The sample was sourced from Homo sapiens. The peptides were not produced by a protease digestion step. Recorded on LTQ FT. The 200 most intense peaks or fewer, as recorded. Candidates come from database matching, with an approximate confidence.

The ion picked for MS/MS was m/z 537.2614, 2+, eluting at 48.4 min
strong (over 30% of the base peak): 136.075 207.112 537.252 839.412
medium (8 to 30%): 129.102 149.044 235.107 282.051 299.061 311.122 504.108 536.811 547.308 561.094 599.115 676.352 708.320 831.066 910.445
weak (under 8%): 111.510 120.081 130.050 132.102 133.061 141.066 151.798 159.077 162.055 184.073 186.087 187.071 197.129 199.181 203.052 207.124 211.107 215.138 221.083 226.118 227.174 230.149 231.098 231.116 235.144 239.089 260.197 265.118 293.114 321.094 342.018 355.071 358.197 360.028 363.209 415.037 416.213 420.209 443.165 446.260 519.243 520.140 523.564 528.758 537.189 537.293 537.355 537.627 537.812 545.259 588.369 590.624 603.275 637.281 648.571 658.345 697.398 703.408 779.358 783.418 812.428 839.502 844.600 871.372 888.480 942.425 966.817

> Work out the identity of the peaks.
y1 = 132.10, y4 = 446.26, y5 = 547.31, y6 = 676.35, y7 = 839.41, y7²⁺ = 420.21, y8 = 910.45, b2 = 235.11, b7 = 871.37, b8 = 942.43, y6-H2O = 658.35, a2 = 207.11, internal DA-CO = 159.08, internal DA = 187.07, internal TK = 230.15, internal ET = 231.10, internal YE-CO = 265.12, internal YE = 293.11, internal TKDA = 416.21, immonium Y = 136.08

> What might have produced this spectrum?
{"YAYETKDAL": "99%"}

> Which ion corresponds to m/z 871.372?
m/z 871.372 is due to b7, that is, the first 7 residues (YAYETKD), charge 1+.